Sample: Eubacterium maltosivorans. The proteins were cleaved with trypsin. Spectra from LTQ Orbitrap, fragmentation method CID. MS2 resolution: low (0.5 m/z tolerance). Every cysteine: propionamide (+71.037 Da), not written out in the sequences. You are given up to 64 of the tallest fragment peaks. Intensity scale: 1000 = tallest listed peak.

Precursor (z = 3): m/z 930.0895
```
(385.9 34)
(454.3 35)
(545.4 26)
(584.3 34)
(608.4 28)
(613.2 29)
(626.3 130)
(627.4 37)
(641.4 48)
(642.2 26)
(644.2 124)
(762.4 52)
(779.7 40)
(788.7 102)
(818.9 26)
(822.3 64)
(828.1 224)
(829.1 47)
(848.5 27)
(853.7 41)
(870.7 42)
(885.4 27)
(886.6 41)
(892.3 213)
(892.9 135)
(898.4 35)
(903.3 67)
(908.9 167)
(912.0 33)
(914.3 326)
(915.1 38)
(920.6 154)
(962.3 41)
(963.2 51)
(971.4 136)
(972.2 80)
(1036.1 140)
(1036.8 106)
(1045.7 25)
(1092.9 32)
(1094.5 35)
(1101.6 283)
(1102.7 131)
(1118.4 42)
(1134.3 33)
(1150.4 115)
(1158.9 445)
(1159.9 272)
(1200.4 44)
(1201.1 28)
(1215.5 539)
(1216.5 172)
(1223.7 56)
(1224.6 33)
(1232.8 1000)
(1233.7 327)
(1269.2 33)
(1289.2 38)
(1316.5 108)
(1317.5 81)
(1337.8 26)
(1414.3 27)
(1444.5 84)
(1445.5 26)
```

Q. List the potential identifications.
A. {"GGPIFDMEDGDMEIGM(+15.99)GIHGEPGVRR": 0.95}

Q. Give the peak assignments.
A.
- 584.3: y5+
- 385.9: y7++
- 641.4: y12++
- 762.4: y14++
- 828.1: y15++
- 914.3: y17++
- 971.4: y18++
- 1036.1: y19++
- 1101.6: y20++
- 1158.9: y21++
- 1232.8: y22++
- 1289.2: y23++
- 1337.8: y24++
- 892.3: y24+++
- 962.3: b9+
- 1134.3: b11+
- 1150.4: y21-H2O++ or y21-NH3++

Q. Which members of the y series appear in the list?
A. y5, y7, y12, y14, y15, y17, y18, y19, y20, y21, y22, y23 and y24.

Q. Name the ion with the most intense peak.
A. The signal at m/z 1232.8 corresponds to y22++, namely the last 22 residues (FDMEDGDMEIGMGIHGEPGVRR), charge 2+.